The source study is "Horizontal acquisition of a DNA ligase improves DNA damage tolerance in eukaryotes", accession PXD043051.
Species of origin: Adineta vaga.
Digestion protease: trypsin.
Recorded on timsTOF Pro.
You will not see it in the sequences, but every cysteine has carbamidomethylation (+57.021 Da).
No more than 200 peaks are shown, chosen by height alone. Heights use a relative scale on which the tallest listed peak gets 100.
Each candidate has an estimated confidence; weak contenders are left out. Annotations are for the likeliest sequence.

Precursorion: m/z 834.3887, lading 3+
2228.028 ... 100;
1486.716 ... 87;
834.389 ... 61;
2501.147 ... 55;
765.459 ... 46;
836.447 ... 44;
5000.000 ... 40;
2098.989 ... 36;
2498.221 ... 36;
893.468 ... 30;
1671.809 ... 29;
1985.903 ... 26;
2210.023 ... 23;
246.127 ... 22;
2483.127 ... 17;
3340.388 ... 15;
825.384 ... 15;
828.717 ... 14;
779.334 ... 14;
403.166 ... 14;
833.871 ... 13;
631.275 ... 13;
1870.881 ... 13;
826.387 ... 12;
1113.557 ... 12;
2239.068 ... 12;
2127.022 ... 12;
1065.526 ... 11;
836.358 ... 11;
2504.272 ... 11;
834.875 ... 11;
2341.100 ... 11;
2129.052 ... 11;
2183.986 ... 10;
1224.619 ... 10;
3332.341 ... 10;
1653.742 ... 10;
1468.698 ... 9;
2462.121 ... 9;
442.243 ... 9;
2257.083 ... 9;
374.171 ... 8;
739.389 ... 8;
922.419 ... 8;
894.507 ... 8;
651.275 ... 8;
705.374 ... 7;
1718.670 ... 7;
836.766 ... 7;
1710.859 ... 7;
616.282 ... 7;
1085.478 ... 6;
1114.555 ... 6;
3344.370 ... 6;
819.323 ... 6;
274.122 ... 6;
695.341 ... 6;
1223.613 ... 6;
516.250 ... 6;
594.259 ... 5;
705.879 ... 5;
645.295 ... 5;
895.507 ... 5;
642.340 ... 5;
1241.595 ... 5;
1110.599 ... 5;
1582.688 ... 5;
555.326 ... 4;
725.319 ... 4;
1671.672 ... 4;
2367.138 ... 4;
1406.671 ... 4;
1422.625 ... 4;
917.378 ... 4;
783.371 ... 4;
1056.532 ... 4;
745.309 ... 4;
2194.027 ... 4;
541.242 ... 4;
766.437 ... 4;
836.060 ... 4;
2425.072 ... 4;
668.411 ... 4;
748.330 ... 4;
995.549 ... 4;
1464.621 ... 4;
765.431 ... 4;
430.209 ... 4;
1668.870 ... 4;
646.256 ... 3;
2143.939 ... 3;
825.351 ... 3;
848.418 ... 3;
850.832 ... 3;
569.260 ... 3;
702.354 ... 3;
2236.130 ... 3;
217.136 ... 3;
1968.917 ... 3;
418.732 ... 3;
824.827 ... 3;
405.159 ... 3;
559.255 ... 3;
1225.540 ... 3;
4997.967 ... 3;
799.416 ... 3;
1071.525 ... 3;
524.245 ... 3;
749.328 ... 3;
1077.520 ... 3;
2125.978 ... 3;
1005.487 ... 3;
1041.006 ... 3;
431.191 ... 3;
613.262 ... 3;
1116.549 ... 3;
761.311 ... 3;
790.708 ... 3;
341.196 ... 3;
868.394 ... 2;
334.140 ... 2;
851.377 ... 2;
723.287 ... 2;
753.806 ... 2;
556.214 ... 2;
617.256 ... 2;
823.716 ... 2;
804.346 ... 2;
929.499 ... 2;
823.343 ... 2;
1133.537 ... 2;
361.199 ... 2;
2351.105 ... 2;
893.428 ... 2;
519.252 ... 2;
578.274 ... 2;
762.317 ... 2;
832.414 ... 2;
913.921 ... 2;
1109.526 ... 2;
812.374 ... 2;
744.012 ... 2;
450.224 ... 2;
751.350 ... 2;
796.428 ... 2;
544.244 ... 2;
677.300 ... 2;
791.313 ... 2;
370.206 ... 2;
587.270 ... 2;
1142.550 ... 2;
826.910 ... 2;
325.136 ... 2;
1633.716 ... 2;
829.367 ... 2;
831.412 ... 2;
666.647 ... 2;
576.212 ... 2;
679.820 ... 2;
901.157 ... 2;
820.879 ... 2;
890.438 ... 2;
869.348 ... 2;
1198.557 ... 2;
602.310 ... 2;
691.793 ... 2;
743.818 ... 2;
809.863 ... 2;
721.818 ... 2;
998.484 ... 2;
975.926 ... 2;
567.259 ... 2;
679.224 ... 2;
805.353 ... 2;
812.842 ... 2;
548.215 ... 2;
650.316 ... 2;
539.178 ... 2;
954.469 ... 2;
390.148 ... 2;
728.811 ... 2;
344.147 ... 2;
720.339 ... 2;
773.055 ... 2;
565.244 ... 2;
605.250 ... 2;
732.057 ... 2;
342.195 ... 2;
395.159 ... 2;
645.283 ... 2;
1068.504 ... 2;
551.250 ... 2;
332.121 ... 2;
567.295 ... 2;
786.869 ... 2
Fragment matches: 246.127 (a2) | 274.122 (b2) | 341.196 (y3) | 403.166 (b3) | 442.243 (y4) | 516.250 (b4) | 555.326 (y5) | 613.262 (b5-18) | 631.275 (b5) | 668.411 (y6) | 705.374 (y13^2) | 705.879 (y13^2 iso1) | 753.806 (b12^2) | 765.459 (y7) | 791.313 (b6) | 828.717 (prec-17^3) | 834.389 (prec^3) | 894.507 (y8) | 895.507 (y8 iso1) | 917.378 (b15^2) | 995.549 (y9) | 1224.619 (y11) | 1710.859 (y15) | 1718.670 (b14-18) | 1870.881 (y16) | 1985.903 (y17) | 2098.989 (y18) | 2143.939 (b18-17) | 2210.023 (y19-18) | 2228.028 (y19) | 2341.100 (y20) | 2501.147 (prec)
Sequences that fit: {"CIELDCWDGKNDTEPIITHGK": 0.99}
Modified residues: only the fixed ones
Theoretical neutral mass: 2500.1363 Da
Intensity explained: 37%
Bond coverage: 15 of 20
Precursor neutral mass: 2500.144 Da
Order not fixed by the main ion series: W7-D8, G9-K10, N11-D12, H19-K21